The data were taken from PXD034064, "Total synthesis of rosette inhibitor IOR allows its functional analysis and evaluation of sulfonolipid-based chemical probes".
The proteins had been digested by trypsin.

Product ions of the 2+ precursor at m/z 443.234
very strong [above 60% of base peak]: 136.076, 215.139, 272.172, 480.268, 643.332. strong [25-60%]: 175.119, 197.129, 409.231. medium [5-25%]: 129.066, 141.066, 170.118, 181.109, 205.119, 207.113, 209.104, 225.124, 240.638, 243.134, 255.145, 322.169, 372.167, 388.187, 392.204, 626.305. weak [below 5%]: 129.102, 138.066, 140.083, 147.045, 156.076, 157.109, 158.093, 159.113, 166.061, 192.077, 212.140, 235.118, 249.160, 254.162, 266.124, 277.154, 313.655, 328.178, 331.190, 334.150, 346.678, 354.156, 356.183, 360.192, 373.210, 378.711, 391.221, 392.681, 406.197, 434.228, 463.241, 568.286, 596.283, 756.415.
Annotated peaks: 136.076 is immonium Y, 157.109 is y1-H2O, 158.093 is y1-NH3, 175.119 is y1, 181.109 is internal-AH-CO, 209.104 is internal-AH, 215.139 is a2, 225.124 is b2-H2O, 235.118 is internal-HP, 240.638 is y4 2+, 243.134 is b2, 249.160 is internal-LY-CO, 254.162 is y2-H2O, 255.145 is y2-NH3, 272.172 is y2, 277.154 is internal-LY, 313.655 is y5-NH3 2+, 322.169 is y5 2+, 372.167 is internal-YAH, 378.711 is y6 2+, 388.187 is b3-H2O, 391.221 is y3-H2O, 392.204 is y3-NH3, 406.197 is b3, 409.231 is y3, 434.228 is parent-H2O 2+, 463.241 is y4-NH3, 480.268 is y4, 596.283 is b5-H2O, 626.305 is y5-NH3, 643.332 is y5, 756.415 is y6
Call: ELYAHPR
Match confidence: 99%
Modified residues: none
Monoisotopic mass: 884.4505 Da
Intensity explained: 84%
Bonds covered: 6 of 6
Order not shown by the fragments: none